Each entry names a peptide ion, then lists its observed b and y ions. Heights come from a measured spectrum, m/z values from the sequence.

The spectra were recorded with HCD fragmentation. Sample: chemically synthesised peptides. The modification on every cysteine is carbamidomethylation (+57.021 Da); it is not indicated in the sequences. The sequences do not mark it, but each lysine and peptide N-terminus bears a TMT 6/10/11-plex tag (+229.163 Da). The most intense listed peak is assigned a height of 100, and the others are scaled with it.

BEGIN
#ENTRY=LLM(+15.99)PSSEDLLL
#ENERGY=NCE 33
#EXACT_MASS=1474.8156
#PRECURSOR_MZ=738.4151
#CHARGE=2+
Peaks
[132.102,2] = y1;
[245.186,23] = y2;
[343.254,5] = b1;
[456.338,16] = b2;
[603.374,100] = b3;
[787.459,19] = b5;
[874.491,7] = b6;
[1003.533,4] = b7;
[1118.560,61] = b8;
[1231.644,25] = b9
END

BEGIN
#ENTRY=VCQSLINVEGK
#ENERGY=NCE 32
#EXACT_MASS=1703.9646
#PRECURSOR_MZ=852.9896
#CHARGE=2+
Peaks
[329.239,83] = b1;
[376.276,67] = y1;
[433.297,100] = y2;
[489.269,33] = b2;
[562.340,67] = y3;
[617.328,33] = b3;
[661.408,33] = y4;
[704.360,50] = b4;
[775.451,83] = y5;
[817.444,67] = b5;
[888.535,50] = y6;
[930.528,67] = b6;
[1001.619,17] = y7;
[1044.571,33] = b7;
[1088.651,33] = y8;
[1143.639,33] = b8;
[1272.682,50] = b9;
[1329.703,33] = b10;
[1376.740,50] = y10
END

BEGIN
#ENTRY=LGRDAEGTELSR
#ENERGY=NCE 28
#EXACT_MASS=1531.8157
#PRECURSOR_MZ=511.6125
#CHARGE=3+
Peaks
[175.119,62] = y1;
[262.151,10] = y2;
[278.692,21] = b3²⁺;
[303.166,4] = y5²⁺;
[336.206,96] = b4²⁺;
[343.254,6] = b1;
[371.724,9] = b5²⁺;
[375.235,48] = y3;
[400.276,3] = b2;
[436.245,60] = b6²⁺;
[464.756,8] = b7²⁺;
[504.278,15] = y4;
[579.801,100] = b9²⁺;
[595.792,6] = y11²⁺;
[605.325,7] = y5;
[636.343,36] = b10²⁺;
[662.347,41] = y6;
[679.859,43] = b11²⁺;
[791.389,10] = y7;
[862.427,12] = y8;
[977.453,4] = y9
END

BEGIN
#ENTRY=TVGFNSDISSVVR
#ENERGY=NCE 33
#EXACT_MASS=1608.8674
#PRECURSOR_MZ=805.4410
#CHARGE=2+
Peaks
[175.119,55] = y1;
[274.187,7] = y2;
[331.218,57] = b1;
[373.256,4] = y3;
[430.286,36] = b2;
[460.288,4] = y4;
[487.308,18] = b3;
[547.320,9] = y5;
[634.376,17] = b4;
[660.404,100] = y6;
[748.419,10] = b5;
[775.431,6] = y7;
[835.451,6] = b6;
[862.463,8] = y8;
[950.478,77] = b7;
[976.506,12] = y9;
[1063.562,8] = b8;
[1123.574,9] = y10;
[1150.594,5] = b9;
[1180.596,34] = y11;
[1237.626,6] = b10;
[1279.664,24] = y12;
[1336.695,6] = b11;
[1435.763,10] = b12
END

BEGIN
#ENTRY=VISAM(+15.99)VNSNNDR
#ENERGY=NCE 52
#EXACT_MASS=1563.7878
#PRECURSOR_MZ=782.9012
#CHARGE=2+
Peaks
[175.119,98] = y1;
[290.146,9] = y2;
[329.239,100] = b1;
[404.189,4] = y3;
[442.323,33] = b2;
[518.232,10] = y4;
[529.355,34] = b3;
[600.392,24] = b4;
[605.264,4] = y5;
[719.307,2] = y6;
[818.375,3] = y7
END

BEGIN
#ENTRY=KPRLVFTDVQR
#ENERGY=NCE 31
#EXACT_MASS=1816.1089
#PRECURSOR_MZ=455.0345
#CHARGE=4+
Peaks
[175.119,23] = y1;
[280.866,12] = b3³⁺;
[294.218,9] = b1²⁺;
[303.178,8] = y2;
[309.664,1] = y5²⁺;
[318.560,3] = b4³⁺;
[351.583,5] = b5³⁺;
[383.198,1] = y6²⁺;
[400.606,7] = b6³⁺;
[402.246,37] = y3;
[420.795,2] = b3²⁺;
[434.288,6] = b7³⁺;
[472.631,100] = b8³⁺;
[505.653,9] = b9³⁺;
[517.273,19] = y4;
[526.871,3] = b5²⁺;
[548.340,8] = b10³⁺;
[587.428,1] = b1;
[600.405,3] = b6²⁺;
[615.851,7] = y10²⁺;
[618.321,19] = y5;
[650.929,1] = b7²⁺;
[708.442,41] = b8²⁺;
[757.977,7] = b9²⁺;
[765.389,13] = y6;
[864.457,3] = y7;
[977.541,2] = y8
END

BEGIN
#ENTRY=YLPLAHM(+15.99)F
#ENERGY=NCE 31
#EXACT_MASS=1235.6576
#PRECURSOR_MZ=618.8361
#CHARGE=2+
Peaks
[166.086,2] = y1;
[313.122,12] = y2;
[393.234,7] = b1;
[450.181,11] = y3;
[462.779,44] = b6²⁺;
[506.318,24] = b2;
[521.218,2] = y4;
[536.297,20] = b7²⁺;
[603.370,3] = b3;
[716.454,34] = b4;
[731.354,3] = y6;
[787.492,100] = b5;
[924.550,10] = b6
END

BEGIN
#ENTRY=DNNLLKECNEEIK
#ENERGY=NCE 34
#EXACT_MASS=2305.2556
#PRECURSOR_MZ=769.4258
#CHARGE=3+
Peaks
[345.197,56] = b1;
[376.276,100] = y1;
[459.240,20] = b2;
[489.360,53] = y2;
[573.283,39] = b3;
[578.858,42] = b6²⁺;
[618.402,39] = y3;
[643.379,67] = b7²⁺;
[686.367,41] = b4;
[723.395,19] = b8²⁺;
[747.445,30] = y4;
[754.413,30] = y8²⁺;
[799.451,38] = b5;
[810.955,34] = y9²⁺;
[844.938,27] = b10²⁺;
[861.488,19] = y5;
[909.459,54] = b11²⁺;
[966.001,23] = b12²⁺;
[981.540,25] = y12²⁺;
[1021.519,24] = y6;
[1150.561,26] = y7
END

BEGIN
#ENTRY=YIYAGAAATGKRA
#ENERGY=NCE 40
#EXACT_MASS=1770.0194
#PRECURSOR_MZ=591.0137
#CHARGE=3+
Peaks
[246.156,7] = y2;
[330.721,5] = y4²⁺;
[381.245,5] = y5²⁺;
[393.234,100] = b1;
[416.764,10] = y6²⁺;
[452.282,10] = y7²⁺;
[506.318,67] = b2;
[516.312,21] = y9²⁺;
[551.830,20] = y10²⁺;
[633.362,45] = y11²⁺;
[660.435,4] = y4;
[669.381,46] = b3;
[689.904,41] = y12²⁺;
[740.418,23] = b4;
[761.483,15] = y5;
[763.443,11] = b11²⁺;
[797.440,65] = b5;
[832.520,16] = y6;
[841.493,7] = b12²⁺;
[868.477,38] = b6;
[903.557,16] = y7;
[939.514,13] = b7;
[974.594,9] = y8;
[1010.551,4] = b8;
[1031.616,36] = y9;
[1102.653,27] = y10;
[1111.599,9] = b9;
[1265.716,17] = y11
END

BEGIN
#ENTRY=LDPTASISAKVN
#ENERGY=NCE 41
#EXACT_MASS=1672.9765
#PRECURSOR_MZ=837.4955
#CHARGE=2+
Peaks
[343.254,19] = b1;
[458.281,100] = b2;
[589.387,7] = y3;
[656.382,5] = b4;
[660.424,5] = y4;
[721.935,15] = b10²⁺;
[727.419,9] = b5;
[747.456,11] = y5;
[814.451,14] = b6;
[927.535,8] = b7;
[947.572,8] = y7;
[1014.567,9] = b8;
[1018.609,3] = y8;
[1085.604,5] = b9;
[1216.710,21] = y10;
[1331.737,4] = y11
END